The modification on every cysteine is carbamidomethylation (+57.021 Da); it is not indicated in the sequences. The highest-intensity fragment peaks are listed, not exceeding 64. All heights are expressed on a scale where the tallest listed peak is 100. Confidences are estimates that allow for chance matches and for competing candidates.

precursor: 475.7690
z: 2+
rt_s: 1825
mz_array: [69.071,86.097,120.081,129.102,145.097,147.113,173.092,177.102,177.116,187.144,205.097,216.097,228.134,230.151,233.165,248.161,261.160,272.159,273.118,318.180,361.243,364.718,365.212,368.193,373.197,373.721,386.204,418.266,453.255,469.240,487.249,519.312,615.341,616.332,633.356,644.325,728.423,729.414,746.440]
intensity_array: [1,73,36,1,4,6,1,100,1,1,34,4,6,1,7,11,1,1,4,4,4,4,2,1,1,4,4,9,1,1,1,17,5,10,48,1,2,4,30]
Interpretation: GFINTGLTK (0.99)
Mods: none; Precursor mass error: +0.2 ppm; Bond coverage: 7 of 8; Protein match: Pyrroline-5-carboxylate reductase (PSYICH_LOCUS8527, A0A9P0GCL4); Residues: 23-31; Organism: Psylliodes chrysocephalus; Residues the ladder does not order: G1-F2
Explained peaks: Imm-L/I = 86.097; Imm-F = 120.081; y1-18 = 129.102; y1 = 147.113; a2 = 177.102; b2 = 205.097; int(NT) = 216.097; int(IN) = 228.134; y2-18 = 230.151; int(FI-28) = 233.165; y2 = 248.161; int(FI) = 261.160; int(TGL) = 272.159; int(NTG) = 273.118; b3 = 318.180; y3 = 361.243; y7-18(2+) = 364.718; y7-17(2+) = 365.212; y7(2+) = 373.721; int(INTG) = 386.204; y4 = 418.266; y5 = 519.312; y6-18 = 615.341; y6-17 = 616.332; y6 = 633.356; y7-18 = 728.423; y7-17 = 729.414; y7 = 746.440

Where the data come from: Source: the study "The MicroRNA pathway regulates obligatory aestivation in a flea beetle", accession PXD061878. The sample analysed here came from Psylliodes chrysocephalus. Recorded for this sample: material: whole body, adult females (pool of 4). Digestion: trypsin. Mass spectrometer: Q Exactive. Fragmentation method: HCD.